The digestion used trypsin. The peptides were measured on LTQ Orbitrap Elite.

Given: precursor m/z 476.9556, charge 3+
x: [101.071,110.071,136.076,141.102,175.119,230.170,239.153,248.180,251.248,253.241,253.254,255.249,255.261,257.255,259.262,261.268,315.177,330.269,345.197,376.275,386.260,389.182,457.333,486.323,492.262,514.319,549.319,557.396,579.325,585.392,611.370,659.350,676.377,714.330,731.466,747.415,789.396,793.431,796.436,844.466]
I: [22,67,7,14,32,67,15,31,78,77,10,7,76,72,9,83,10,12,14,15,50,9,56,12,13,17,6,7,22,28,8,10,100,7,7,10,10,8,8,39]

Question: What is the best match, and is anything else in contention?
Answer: VK(+229.16)QPAPSFGIR
Assignment confidence: 99%

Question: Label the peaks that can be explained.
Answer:
m/z 175.119: y1
m/z 579.325: y5
m/z 676.377: y6
m/z 747.415: y7
m/z 844.466: y8
m/z 457.333: b2
m/z 585.392: b3
m/z 659.350: y6-NH3
m/z 557.396: a3
m/z 389.182: internal PSFG
m/z 101.071: imm. Q
m/z 230.170: tag ion